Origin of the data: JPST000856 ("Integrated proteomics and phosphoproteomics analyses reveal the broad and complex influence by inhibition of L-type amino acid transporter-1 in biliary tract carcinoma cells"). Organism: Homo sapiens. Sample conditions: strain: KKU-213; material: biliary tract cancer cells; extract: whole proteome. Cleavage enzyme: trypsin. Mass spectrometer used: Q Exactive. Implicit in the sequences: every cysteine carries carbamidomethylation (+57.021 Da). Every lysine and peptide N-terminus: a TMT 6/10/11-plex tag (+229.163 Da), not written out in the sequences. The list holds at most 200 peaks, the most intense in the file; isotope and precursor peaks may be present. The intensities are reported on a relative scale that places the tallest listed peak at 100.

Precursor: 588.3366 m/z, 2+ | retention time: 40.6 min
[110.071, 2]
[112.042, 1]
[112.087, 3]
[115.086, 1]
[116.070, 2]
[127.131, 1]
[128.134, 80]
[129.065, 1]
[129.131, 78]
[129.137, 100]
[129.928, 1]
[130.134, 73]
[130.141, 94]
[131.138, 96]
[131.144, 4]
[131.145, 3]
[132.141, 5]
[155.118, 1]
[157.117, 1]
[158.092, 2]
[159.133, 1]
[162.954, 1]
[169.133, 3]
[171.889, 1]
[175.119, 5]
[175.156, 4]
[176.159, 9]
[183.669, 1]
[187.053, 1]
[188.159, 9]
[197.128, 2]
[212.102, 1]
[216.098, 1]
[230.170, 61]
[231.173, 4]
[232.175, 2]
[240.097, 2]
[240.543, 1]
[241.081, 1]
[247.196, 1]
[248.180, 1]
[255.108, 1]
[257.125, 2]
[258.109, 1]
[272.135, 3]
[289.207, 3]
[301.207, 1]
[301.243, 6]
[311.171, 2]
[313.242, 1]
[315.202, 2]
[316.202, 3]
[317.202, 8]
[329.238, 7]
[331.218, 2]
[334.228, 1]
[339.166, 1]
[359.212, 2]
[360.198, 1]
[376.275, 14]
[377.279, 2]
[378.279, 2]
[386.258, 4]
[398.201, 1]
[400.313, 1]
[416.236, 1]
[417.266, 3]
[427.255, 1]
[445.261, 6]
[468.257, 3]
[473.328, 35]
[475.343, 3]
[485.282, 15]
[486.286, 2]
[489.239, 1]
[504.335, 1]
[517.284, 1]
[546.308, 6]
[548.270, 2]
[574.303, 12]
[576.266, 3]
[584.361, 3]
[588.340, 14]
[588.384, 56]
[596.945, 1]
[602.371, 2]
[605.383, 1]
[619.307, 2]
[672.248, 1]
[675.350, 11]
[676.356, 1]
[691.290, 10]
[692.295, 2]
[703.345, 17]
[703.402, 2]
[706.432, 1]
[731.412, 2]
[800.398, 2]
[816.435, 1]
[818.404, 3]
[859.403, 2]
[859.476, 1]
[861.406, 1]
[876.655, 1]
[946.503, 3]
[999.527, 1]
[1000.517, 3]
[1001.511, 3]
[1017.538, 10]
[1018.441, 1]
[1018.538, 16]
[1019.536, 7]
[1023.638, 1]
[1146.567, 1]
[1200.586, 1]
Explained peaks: 376.275 y1, 473.328 y2, 602.371 y3, 859.476 y6, 317.202 b1, 517.284 b3, 574.303 b4, 703.345 b5, 800.398 b6, 584.361 y3-18, 289.207 a1, 546.308 a4, 675.350 a5, 588.340 parent^2, 240.097 internal AEG-18, 258.109 internal AEG, 230.170 intact tag, 127.131 tag reporter, 128.134 tag reporter, 129.131 tag reporter, 129.137 tag reporter, 130.134 tag reporter, 130.141 tag reporter, 131.138 tag reporter, 131.144 tag reporter, 131.145 tag reporter, 132.141 tag reporter+i, 231.173 intact tag+i, 232.175 intact tag+2i, 377.279 y1+i, 676.356 a5+i
Proposed peptide: SAEGQ[Deamidated]PK - confident
Molecular formula: C45[13C]8H88N10[15N]2O17
Error: -1.1 ppm
Matched intensity: 73%
Bonds covered: 5 of 6
Protein: Histone-lysine N-methyltransferase PRDM16 (PRDM16, Q9HAZ2)
Location: 642-648
Species: Homo sapiens
Order not shown by the fragments: A2-E3